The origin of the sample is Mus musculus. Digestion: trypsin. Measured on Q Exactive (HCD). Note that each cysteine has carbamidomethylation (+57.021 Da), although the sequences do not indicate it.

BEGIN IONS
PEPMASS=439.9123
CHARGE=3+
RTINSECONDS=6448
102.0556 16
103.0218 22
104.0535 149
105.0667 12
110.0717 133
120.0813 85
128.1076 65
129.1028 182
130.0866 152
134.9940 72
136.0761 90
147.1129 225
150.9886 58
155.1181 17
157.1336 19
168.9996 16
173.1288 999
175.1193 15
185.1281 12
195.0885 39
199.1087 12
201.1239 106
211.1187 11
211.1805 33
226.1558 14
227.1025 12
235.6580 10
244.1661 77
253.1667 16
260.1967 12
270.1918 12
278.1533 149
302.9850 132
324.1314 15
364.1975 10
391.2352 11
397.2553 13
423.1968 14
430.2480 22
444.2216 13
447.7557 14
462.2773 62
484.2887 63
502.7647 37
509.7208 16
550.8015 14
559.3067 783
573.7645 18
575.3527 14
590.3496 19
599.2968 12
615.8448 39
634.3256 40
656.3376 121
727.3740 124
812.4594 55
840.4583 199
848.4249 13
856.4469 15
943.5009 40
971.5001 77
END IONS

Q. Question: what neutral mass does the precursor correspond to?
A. In daltons, 1316.715, from (m/z − 1.00728) × 3.

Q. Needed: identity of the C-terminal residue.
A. Lysine (K)

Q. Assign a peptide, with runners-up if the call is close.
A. SILRVDGDALMK (very strong)

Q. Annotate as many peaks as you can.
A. 147.1129: y1 +K, 278.1533: y2 +M, 391.2352: y3 +L, 462.2773: y4 +A, 634.3256: y6 +GD, 848.4249: y8 +VD, 502.7647: y9++ +R, 559.3067: y10++ +L, 615.8448: y11++ +I, 201.1239: b2 +SI, 235.6580: b4++ +LR, 856.4469: b8, 129.1028: y1-H2O, 130.0866: y1-NH3, 550.8015: y10-NH3++, 173.1288: a2, 157.1336: int AL-CO, 185.1281: int AL, 270.1918: int LR, 484.2887: int LRVD, 104.0535: M immonium